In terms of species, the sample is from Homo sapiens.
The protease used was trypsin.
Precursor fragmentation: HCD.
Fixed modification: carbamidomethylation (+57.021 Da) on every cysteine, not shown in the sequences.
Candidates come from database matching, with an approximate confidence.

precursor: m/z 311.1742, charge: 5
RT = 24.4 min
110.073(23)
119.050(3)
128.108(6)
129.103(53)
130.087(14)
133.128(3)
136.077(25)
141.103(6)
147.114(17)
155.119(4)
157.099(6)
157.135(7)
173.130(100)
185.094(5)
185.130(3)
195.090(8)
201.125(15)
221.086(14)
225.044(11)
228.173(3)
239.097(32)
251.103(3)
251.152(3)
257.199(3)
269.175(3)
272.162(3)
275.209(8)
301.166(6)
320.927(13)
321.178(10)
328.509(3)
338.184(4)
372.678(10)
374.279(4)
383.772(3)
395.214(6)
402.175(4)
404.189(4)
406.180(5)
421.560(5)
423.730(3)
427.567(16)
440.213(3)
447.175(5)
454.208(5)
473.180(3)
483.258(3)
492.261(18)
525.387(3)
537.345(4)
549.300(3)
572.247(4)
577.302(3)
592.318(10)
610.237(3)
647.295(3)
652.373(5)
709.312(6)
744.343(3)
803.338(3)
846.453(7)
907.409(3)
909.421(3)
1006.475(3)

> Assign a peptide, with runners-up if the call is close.
SLAPSIHGHDYVKK (secure)

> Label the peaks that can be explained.
173.130 a2, 129.103 y1-H2O, 136.077 imm Y, 110.073 imm H, 492.261 y8^2, 147.114 y1, 427.567 y11^3, 201.125 b2, 130.087 y1-NH3, 592.318 y10^2, 195.090 HG internal, 275.209 y2, 157.135 LA-CO internal, 846.453 y7, 157.099 PS-CO internal, 447.175 HGHD internal, 185.094 PS internal, 652.373 y5, 537.345 y4, 374.279 y3, 338.184 SIH internal, 328.509 y8^3, 423.730 y7^2, 269.175 y4^2, 272.162 b3, 228.173 VK internal, 257.199 y2-H2O, 473.180 GHDY internal, 483.258 y8-H2O^2, 185.130 LA internal, 251.152 IH internal

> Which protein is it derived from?
DNA replication licensing factor MCM3 (MCM3, P25205), residues 302 to 315.

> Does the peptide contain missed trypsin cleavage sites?
The missed-cleavage count is 1, with no cut after K13.